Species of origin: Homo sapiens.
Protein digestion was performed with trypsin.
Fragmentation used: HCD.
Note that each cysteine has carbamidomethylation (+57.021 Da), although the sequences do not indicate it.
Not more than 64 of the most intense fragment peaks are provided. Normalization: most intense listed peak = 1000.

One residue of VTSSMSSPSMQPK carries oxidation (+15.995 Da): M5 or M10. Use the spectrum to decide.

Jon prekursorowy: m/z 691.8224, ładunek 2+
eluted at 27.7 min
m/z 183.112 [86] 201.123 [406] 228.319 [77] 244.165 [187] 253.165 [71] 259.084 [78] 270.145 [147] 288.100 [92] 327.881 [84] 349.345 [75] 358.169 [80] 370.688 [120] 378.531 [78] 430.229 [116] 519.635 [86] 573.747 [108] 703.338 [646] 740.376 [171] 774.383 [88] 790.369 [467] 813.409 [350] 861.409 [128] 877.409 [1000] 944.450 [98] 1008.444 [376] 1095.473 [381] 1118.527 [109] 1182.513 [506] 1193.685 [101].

So it is M10: VTSSMSSPSM(+15.99)QPK. Placement on M10 fits y6 at 703.338, y7 at 790.369 and y8 at 877.409; placement on M5 does not.

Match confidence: 0.99
Peaks accounted for: 183.112 [b2-H2O] | 201.123 [b2] | 244.165 [y2] | 270.145 [b3-H2O] | 703.338 [y6] | 790.369 [y7] | 813.409 [y8-CH4SO] | 877.409 [y8] | 944.450 [y9-CH4SO] | 1008.444 [y9] | 1095.473 [y10] | 1182.513 [y11]